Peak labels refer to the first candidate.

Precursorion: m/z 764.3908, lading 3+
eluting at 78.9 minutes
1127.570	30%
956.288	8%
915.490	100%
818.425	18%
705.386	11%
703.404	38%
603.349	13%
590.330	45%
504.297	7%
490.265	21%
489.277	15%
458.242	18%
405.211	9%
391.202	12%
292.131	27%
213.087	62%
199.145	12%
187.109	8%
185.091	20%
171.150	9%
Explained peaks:
ion	m/z
y4	489.277
y5 +T	590.330
y6 +I	703.404
y7 +D	818.425
y8 +P	915.490
y8++	458.242
y10 +PD	1127.570
b2 +VV	199.145
b4 +YQ	490.265
b5 +I	603.349
a2	171.150
internal-PD-CO	185.091
internal-PD	213.087
internal-YQ	292.131
internal-YQI	405.211
What it could be:
1) VVYQIFADVEPDPDITTVNR 0.90
Mods: none
Mass error: +1.1 ppm
Matched intensity: 91%
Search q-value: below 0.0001
From protein: Aldehyde-alcohol dehydrogenase (adhE, A0A0H2URT2)
Neutral mass: 2290.151 Da
Order not fixed by the main ion series: Y3-Q4, F6-E10, P11-D12, T17-R20

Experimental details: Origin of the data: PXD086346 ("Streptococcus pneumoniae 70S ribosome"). Taxonomy: Streptococcus pneumoniae TIGR4. Recorded for this sample: strain: TIGR4; material: purified 70S ribosome; extract: in-gel trypsin digest, three gel slices. Digestion of the proteins employed trypsin. The instrument was Q Exactive HF.